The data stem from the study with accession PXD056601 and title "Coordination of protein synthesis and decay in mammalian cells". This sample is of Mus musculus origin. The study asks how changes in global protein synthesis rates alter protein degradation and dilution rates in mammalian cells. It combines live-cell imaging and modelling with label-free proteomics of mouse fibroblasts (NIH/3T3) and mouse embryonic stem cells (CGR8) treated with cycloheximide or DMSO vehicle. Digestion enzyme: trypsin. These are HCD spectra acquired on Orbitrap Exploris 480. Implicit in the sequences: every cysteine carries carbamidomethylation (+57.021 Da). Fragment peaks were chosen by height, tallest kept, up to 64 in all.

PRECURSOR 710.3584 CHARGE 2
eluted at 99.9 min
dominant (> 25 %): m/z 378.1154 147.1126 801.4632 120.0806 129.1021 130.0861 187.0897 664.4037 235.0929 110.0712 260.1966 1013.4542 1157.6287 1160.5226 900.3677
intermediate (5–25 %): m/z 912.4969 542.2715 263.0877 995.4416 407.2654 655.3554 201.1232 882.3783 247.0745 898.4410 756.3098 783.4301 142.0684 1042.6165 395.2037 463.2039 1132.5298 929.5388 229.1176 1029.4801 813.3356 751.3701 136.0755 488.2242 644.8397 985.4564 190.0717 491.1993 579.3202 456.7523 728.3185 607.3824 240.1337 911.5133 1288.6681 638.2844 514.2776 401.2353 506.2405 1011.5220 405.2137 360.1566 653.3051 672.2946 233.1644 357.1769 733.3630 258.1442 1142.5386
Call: MMDLQHGSLFLK 0.99
Modifications: none | Elemental formula: C63H102N16O17S2 | Calculated monoisotopic mass: 1418.7050 Da | Error: -2.0 ppm | Protein match: L-lactate dehydrogenase A chain (Ldha, P06151) | Species: Mus musculus | Peptide ends: one end was not made by the enzyme | Residues whose order the peaks leave open: none
Fragment ions:
m/z 147.11: y1
m/z 260.20: y2
m/z 407.27: y3
m/z 607.38: y5
m/z 664.40: y6
m/z 801.46: y7
m/z 401.24: y7++
m/z 1157.63: y10
m/z 579.32: y10++
m/z 1288.67: y11
m/z 644.84: y11++
m/z 263.09: b2
m/z 378.12: b3
m/z 491.20: b4
m/z 756.31: b6
m/z 813.34: b7
m/z 900.37: b8
m/z 1013.45: b9
m/z 1160.52: b10
m/z 129.10: y1-H2O
m/z 130.09: y1-NH3
m/z 911.51: y8-H2O
m/z 912.50: y8-NH3
m/z 456.75: y8-NH3++
m/z 995.44: b9-H2O
m/z 235.09: a2
m/z 463.20: a4
m/z 728.32: a6
m/z 985.46: a9
m/z 1132.53: a10
m/z 201.12: internal SL
m/z 229.12: internal DL
m/z 240.13: internal GSL-H2O
m/z 247.07: internal MD
m/z 258.14: internal GSL
m/z 357.18: internal DLQ
m/z 360.16: internal MDL
m/z 395.20: internal HGSL
m/z 405.21: internal GSLF
m/z 110.07: H immonium
m/z 120.08: F immonium